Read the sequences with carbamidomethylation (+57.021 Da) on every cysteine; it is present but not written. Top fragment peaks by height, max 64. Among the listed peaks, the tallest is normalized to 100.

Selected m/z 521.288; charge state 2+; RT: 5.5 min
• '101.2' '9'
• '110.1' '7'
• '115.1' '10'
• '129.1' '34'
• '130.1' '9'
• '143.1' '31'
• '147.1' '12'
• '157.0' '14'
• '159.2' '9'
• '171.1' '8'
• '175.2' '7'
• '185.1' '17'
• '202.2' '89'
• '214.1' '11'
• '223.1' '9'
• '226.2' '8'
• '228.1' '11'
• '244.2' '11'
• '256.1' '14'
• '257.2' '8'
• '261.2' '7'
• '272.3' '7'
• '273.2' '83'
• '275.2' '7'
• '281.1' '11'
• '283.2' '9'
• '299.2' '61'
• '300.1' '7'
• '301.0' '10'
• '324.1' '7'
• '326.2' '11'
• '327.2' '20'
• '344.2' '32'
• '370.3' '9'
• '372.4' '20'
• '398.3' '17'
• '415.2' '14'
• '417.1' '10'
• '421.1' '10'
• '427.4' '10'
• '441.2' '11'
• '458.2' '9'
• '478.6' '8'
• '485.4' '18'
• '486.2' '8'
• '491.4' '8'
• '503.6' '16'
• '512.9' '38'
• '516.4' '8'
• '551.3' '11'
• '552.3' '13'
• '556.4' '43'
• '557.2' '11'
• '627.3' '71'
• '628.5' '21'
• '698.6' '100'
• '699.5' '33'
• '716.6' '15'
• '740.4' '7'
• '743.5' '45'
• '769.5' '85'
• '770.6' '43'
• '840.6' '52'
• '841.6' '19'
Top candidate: SNAAAAALD[-18.0106]KK - strong, 90%
PTMs: dehydration on D9; Formula: C44H76N14O15; Cleavages seen: 9 of 10; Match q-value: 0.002; Precursor neutral mass: 1040.561 Da
Labelled peaks: 129.1 = y1-H2O | 147.1 = y1 | 185.1 = b2-NH3 | 202.2 = b2 | 256.1 = b3-NH3 | 273.2 = b3 | 275.2 = y2 | 326.2 = b4-H2O | 327.2 = b4-NH3 | 344.2 = b4 | 372.4 = y3 | 398.3 = b5-NH3 | 415.2 = b5 | 421.1 = y9++ | 485.4 = y4 | 556.4 = y5 | 627.3 = y6 | 628.5 = y6 isotope | 698.6 = y7 | 699.5 = y7 isotope | 769.5 = y8 | 770.6 = y8 isotope | 840.6 = y9 | 841.6 = y9 isotope

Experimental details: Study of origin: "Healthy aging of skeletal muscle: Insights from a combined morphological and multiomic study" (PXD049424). Sample species: Homo sapiens. Conditions of this sample: material: skeletal muscle biopsy; clinical group: healthy (no neuromuscular disorder); extract: whole tissue protein lysate, tryptic digest. Enzymatic digestion was performed using trypsin. Instrument = Orbitrap Fusion Lumos; fragmentation = HCD. The fragment scans are low resolution (about ±0.5 m/z).